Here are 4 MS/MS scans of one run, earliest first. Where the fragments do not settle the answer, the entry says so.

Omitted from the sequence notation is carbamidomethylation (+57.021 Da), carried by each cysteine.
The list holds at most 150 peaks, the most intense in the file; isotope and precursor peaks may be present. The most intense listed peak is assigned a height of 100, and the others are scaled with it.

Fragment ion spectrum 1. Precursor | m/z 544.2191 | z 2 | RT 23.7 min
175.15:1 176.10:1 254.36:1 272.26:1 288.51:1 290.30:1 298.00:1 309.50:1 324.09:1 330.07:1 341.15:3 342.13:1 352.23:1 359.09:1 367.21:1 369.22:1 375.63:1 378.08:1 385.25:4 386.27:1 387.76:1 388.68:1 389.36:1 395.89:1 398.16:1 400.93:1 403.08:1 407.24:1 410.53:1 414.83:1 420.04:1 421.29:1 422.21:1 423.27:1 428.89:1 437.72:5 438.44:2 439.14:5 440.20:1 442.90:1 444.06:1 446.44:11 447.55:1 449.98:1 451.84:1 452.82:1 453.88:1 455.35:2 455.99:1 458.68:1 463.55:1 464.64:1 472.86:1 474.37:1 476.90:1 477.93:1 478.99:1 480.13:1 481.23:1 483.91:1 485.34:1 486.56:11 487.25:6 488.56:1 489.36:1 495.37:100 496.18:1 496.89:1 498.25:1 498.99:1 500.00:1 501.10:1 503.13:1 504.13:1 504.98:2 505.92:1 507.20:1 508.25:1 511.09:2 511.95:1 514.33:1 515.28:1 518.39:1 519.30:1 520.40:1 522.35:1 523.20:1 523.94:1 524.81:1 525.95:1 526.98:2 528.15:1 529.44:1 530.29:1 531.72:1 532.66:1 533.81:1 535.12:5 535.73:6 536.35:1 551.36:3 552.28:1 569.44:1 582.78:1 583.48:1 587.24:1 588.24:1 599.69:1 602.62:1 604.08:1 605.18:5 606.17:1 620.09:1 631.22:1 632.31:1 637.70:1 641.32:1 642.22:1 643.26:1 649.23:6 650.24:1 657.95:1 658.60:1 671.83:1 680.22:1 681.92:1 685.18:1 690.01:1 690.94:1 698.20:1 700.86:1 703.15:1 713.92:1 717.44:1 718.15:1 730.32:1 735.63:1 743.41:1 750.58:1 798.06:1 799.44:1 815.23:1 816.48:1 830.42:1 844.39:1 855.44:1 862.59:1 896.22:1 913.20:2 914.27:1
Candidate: DRS[Phospho]PS[Phospho]PLR, probable
Formula: C38H68N14O19P2; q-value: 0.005; Protein: Calcium-regulated heat stable protein 1 (Carhsp1, Q9CR86); Residues: 29-36; Species: Mus musculus; Neutral mass: 1086.424 Da
Ion assignments:
- y3, 385.25
- y5, 649.23
- y7^2, 486.56
- b3, 439.14
- y5-H3PO4, 551.36
- y7-H3PO4^2, 437.72
- b3-H3PO4, 341.15
- b5-H3PO4, 605.18
- precursor-H3PO4^2, 495.37
- y3 iso1, 386.27
- b3 iso1, 440.20
- y5-H3PO4 iso1, 552.28
- b5-H3PO4 iso1, 606.17
- y5 iso1, 650.24

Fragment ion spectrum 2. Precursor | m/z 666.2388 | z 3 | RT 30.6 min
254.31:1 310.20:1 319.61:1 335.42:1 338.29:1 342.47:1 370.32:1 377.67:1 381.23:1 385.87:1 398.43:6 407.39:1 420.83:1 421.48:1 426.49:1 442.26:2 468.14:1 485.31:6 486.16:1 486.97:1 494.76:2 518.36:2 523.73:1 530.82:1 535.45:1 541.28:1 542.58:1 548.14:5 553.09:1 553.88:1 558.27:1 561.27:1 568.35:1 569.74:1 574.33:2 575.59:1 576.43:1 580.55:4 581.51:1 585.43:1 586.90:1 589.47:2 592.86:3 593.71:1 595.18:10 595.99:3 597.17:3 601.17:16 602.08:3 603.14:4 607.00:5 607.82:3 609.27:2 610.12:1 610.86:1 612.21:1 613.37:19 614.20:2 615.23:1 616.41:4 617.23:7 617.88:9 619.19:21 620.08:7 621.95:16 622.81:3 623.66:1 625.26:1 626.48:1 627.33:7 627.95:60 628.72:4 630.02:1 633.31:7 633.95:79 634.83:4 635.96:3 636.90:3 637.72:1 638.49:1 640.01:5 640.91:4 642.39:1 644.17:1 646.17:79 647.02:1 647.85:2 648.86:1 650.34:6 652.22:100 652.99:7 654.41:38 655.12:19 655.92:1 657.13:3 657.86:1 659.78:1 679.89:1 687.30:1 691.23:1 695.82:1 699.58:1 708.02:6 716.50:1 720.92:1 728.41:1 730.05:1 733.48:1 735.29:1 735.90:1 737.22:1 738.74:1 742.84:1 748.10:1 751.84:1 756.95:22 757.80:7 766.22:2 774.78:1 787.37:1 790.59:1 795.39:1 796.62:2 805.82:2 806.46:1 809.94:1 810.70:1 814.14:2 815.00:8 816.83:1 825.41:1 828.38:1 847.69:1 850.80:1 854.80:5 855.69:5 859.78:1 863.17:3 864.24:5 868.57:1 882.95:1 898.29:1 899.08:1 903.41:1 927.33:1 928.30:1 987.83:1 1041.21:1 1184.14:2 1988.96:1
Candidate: unknown
Neutral mass: 1995.695 Da

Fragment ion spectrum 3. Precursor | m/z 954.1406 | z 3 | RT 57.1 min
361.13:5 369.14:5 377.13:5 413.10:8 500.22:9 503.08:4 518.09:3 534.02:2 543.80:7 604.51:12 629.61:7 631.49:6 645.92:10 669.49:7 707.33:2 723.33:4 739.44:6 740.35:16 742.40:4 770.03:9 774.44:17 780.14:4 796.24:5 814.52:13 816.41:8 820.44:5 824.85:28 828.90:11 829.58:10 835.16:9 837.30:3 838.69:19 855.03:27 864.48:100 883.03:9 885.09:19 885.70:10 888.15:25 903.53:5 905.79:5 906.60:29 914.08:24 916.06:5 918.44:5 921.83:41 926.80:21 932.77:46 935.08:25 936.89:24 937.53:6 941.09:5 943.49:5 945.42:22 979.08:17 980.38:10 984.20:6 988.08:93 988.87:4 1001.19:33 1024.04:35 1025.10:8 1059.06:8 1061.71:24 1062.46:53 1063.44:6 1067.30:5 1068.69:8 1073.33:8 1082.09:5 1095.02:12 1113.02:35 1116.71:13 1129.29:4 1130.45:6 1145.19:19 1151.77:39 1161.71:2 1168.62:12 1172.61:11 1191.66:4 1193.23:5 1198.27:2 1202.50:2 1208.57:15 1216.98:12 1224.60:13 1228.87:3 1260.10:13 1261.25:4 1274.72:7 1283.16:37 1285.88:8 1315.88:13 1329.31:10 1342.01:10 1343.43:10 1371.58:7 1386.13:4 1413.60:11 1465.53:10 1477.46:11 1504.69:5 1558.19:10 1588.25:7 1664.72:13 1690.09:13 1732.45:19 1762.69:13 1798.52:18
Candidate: not identified
Neutral mass: 2859.400 Da

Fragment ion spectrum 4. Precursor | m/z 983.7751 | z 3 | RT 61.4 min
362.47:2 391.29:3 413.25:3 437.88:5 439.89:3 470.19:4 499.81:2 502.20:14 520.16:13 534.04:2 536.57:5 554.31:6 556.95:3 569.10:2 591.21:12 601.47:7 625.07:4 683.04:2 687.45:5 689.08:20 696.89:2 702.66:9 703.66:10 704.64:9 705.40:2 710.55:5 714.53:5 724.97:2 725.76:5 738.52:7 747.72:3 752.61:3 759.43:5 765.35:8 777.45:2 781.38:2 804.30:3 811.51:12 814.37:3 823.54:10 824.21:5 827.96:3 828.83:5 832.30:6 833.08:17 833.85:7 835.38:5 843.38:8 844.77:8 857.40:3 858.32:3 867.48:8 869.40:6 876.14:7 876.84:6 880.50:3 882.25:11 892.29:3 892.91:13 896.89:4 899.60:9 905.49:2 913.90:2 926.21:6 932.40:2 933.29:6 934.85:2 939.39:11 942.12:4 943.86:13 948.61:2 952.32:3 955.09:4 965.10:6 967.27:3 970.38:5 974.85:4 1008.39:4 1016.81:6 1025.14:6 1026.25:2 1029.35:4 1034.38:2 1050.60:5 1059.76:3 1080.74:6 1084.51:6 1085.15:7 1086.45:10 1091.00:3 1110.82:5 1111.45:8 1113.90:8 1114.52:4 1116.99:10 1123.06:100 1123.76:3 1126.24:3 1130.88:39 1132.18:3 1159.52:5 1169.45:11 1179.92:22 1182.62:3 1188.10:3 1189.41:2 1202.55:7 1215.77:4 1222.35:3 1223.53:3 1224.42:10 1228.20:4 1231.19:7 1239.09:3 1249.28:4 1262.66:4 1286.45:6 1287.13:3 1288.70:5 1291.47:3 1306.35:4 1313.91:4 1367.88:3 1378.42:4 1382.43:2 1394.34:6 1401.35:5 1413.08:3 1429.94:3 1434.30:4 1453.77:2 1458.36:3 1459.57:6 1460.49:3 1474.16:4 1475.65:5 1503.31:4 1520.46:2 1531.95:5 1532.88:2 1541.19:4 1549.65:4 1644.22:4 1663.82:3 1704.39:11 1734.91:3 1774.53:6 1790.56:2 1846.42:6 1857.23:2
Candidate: not identified
Neutral mass: 2948.303 Da

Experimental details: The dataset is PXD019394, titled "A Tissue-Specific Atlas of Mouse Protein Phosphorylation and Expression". Sample: Mus musculus. Tissue protein extracts separated by SDS-PAGE (65 µg), gel slices digested in-gel with trypsin; phosphopeptides enriched by SCX fractionation and IMAC; LC-MS/MS on LTQ-Velos-Orbitrap. Experimental condition: run type: fraction series; material: testis; extract: phosphopeptides, SCX-IMAC enrichment; fraction: 6. Enzyme used for proteolysis: trypsin. Fragmentation: CID. Fragment m/z values are accurate only to about 0.5.